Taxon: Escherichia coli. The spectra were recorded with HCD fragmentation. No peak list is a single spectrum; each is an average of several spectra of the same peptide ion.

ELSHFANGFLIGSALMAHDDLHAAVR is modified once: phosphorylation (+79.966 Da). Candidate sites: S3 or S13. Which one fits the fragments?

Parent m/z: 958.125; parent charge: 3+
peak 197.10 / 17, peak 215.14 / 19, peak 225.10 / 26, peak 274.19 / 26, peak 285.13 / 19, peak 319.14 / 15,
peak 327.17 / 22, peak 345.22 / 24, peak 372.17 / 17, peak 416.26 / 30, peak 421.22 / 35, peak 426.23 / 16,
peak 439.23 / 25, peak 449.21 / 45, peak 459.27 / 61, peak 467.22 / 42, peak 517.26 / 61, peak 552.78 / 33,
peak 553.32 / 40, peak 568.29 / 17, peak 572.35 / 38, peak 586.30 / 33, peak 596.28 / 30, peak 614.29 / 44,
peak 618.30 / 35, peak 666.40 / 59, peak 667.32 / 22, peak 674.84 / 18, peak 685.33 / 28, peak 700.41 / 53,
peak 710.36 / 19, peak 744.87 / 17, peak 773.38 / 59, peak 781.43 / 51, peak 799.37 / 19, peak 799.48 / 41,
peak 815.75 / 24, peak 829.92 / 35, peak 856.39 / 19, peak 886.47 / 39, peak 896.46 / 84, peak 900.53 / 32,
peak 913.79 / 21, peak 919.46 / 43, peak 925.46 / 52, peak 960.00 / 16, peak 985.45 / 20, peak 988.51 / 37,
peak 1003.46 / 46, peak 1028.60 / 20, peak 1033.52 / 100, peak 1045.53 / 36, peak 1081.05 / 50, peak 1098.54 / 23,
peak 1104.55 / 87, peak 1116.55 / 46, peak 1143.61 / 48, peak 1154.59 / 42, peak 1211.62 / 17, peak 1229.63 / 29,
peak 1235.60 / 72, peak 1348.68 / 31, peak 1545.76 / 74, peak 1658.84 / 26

Take b5 at 614.29, b9 at 1003.46 and b10 at 1116.55: this evidence fits S13 and not S3. Site = S13; peptide = ELSHFANGFLIGS(ph)ALMAHDDLHAAVR.

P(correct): 0.99
Ions assigned: y9 = 1033.52; y10 = 1104.55; y8 = 896.46; y15-H3PO4 = 1545.76; y11 = 1235.60; y9^2 = 517.26; y6 = 666.40; y15-H3PO4^2 = 773.38; precursor-H3PO4^3 = 925.46; y7 = 781.43; y21-H3PO4^2 = 1081.05; b9 = 1003.46; b10 = 1116.55; b4-H2O = 449.21; b5 = 614.29; y22-H3PO4^2 = 1154.59; b4 = 467.22; y5 = 553.32; y17-H3PO4^2 = 886.47; y19-H3PO4^2 = 988.51; y20-H3PO4^2 = 1045.53; y11^2 = 618.30; y16-H3PO4^2 = 829.92; a5 = 586.30; y10^2 = 552.78; y12 = 1348.68; y4 = 416.26; b5-H2O = 596.28; b11 = 1229.63; b6 = 685.33; y16-H3PO4 = 1658.84; y2 = 274.19; int. SH = 225.10; a4 = 439.23; y3 = 345.22; b10-H2O = 1098.54; b6-H2O = 667.32; b9-H2O = 985.45; y13^2 = 710.36; b7 = 799.37; a2 = 215.14; int. HF = 285.13; b8 = 856.39; y12^2 = 674.84; int. SHF = 372.17; y14-H3PO4^2 = 744.87; b11-H2O = 1211.62; int. SH-CO = 197.10; y18-H3PO4^2 = 960.00; int. NGF = 319.14